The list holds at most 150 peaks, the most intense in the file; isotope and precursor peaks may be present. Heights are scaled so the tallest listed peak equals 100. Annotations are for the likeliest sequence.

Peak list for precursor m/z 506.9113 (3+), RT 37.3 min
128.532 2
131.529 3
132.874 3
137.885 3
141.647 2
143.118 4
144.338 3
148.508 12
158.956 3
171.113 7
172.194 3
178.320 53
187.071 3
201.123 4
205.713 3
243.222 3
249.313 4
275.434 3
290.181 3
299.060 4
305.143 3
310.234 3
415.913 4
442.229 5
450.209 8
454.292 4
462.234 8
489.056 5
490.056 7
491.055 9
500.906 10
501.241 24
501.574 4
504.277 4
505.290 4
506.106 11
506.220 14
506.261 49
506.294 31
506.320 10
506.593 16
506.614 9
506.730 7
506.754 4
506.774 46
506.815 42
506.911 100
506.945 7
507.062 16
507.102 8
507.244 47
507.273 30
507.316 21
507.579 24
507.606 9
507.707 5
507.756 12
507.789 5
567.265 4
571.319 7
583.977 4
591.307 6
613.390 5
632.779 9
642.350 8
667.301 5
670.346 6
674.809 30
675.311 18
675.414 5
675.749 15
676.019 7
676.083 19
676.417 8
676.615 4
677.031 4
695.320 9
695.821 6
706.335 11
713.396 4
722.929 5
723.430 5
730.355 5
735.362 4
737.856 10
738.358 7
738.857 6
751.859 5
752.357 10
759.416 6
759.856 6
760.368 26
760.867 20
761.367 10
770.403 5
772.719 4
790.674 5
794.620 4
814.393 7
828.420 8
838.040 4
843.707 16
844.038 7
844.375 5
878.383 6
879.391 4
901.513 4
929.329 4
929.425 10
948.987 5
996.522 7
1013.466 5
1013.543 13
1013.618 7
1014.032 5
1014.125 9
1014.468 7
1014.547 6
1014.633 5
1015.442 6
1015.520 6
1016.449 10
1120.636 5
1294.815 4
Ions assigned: 143.12 [a2], 171.11 [b2], 450.21 [y12 3+], 500.91 [precursor-H2O 3+], 501.24 [precursor-NH3 3+], 501.57 [precursor-NH3 3+ 13C], 504.28 [c5], 505.29 [z4], 506.29 [z4+H], 506.91 [precursor 3+], 567.27 [y10 2+], 591.31 [c6], 642.35 [z5], 674.81 [y12 2+], 675.31 [y12 2+ 13C], 695.32 [c13 2+], 695.82 [c13 2+ 13C], 706.34 [c7], 759.86 [precursor 2+], 814.39 [z7], 878.38 [c9], 879.39 [c9 13C], 929.43 [z8], 1015.44 [c10], 1016.45 [z9]
Peptide candidates:
* GLSQTSDDGHLNFK: 99%
Intensity explained: 27% | Bonds covered: 8 of 13 | Measured neutral mass: 1517.712 Da

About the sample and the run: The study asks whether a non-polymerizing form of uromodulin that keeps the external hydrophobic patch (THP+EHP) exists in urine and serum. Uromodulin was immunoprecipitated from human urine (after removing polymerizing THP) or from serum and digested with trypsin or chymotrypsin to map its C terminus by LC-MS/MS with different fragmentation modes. Sample details: organism: Homo sapiens; method: Orbitrap Fusion Lumos, trypsin digest, EThcD. The digesting enzyme was trypsin. Ions fragmented via EThcD.